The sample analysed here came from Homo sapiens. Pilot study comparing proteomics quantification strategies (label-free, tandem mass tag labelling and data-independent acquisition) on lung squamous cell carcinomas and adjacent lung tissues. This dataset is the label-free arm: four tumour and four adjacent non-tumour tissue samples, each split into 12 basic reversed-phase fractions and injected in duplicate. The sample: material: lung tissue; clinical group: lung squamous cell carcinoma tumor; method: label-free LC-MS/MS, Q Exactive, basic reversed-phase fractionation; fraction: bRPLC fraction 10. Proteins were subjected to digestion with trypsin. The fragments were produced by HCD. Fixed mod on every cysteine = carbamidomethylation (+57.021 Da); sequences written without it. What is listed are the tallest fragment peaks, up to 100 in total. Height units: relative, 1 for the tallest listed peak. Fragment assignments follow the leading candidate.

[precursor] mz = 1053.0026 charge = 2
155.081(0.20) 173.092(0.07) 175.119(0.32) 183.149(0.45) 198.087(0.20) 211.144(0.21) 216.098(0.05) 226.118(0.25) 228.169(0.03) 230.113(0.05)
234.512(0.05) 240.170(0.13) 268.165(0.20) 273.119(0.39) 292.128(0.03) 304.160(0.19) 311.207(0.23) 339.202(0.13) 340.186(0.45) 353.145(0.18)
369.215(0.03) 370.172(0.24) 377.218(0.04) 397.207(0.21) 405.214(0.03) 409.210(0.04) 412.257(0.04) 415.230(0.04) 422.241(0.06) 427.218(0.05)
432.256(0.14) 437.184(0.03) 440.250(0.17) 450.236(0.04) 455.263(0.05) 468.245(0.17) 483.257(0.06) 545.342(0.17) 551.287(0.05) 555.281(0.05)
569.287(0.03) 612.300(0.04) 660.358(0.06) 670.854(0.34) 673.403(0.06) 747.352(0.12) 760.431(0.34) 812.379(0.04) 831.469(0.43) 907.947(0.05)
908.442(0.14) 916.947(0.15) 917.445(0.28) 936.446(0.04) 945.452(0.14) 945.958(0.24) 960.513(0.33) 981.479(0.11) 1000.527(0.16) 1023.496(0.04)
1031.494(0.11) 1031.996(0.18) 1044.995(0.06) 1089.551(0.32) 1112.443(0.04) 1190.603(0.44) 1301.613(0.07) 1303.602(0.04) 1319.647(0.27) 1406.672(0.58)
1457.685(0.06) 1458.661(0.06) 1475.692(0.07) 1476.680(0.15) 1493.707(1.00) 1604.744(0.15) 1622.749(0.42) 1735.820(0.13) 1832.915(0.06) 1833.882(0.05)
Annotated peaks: 175.119 y1 | 304.160 y2 | 432.256 y3 | 545.342 y4 | 673.403 y5 | 760.431 y6 | 831.469 y7 | 960.513 y8 | 1089.551 y9 | 1190.603 y10 | 1319.647 y11 | 1406.672 y12 | 1493.707 y13 | 747.352 y13++ | 1622.749 y14 | 1735.820 y15 | 916.947 y16++ | 945.452 y17++ | 216.098 b2 | 273.119 b3 | 370.172 b4 | 483.257 b5 | 612.300 b6 | 415.230 y3-NH3 | 1475.692 y13-H2O | 1476.680 y13-NH3 | 1604.744 y14-H2O | 907.947 y16-H2O++ | 908.442 y16-NH3++ | 936.446 y17-H2O++ | 198.087 b2-H2O | 455.263 a5 | 155.081 internal-GP | 183.149 internal-PL-CO | 211.144 internal-PL | 226.118 internal-AGP | 268.165 internal-GPL | 339.202 internal-AGPL | 340.186 internal-PLE | 397.207 internal-GPLE | 427.218 internal-PLES | 917.445 y16++ 13C | 945.958 y17++ 13C
Candidate: [Carbamyl]-TAGPLESSETEEASQLKER (very high)
PTMs: carbamylation on the N-terminus
Formula: C85H141N25O37
Calculated monoisotopic mass: 2103.9920 Da
Intensity explained: 77%
Stretches of unproven order: T1-A2